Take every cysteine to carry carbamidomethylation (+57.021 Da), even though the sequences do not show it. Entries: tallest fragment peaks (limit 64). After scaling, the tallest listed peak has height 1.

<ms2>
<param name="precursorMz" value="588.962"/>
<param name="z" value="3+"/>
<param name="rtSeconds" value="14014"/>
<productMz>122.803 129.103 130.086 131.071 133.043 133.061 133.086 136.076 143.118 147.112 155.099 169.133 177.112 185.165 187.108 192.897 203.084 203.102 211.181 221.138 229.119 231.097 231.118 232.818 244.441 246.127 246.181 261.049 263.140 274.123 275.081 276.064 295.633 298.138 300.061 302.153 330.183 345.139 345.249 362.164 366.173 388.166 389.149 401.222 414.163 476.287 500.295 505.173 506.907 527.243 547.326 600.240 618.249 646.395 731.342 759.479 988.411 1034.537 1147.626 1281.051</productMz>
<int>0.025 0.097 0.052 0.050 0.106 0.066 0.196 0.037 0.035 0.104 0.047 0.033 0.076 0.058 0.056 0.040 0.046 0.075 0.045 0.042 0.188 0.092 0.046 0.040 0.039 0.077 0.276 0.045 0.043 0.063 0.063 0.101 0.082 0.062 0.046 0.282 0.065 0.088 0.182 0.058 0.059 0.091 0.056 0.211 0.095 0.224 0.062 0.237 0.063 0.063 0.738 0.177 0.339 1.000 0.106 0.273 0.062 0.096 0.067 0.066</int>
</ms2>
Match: TENCIIDCLVAMVVK
Estimated confidence: confident
Other candidates: none found
Matched intensity: 77% | Order not fixed by the main ion series: T1-E2, D7-C8
Fragment matches:
* 646.395 = y6
* 547.326 = y5
* 618.249 = b5
* 302.153 = VAM internal
* 246.181 = y2
* 759.479 = y7
* 505.173 = b4
* 476.287 = y4
* 401.222 = VAMV internal
* 229.119 = ID internal
* 345.249 = y3
* 600.240 = b5-18
* 133.043 = C(cam) immonium
* 731.342 = b6
* 147.112 = y1
* 276.064 = DC internal
* 129.103 = y1-18
* 1034.537 = y9
* 231.097 = b2
* 388.166 = NCI internal
* 345.139 = b3
* 246.127 = CI-28 internal
* 203.102 = a2
* 1147.626 = y10
* 330.183 = MVV internal
* 274.123 = CI internal
* 275.081 = NC internal
* 389.149 = IDC internal
* 130.086 = y1-17
* 203.084 = AM internal
* 231.118 = MV internal

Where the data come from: Organism(s): Homo sapiens. Sample conditions: material: peripheral blood mononuclear cell nuclear extract; treatment: none (nuclear proteome); extract: nuclear extract, FASP digest; method: label-free, SAX fractionation; fraction: SAX pH 3. Protein digestion was performed with trypsin. The technique used to fragment the peptides was HCD.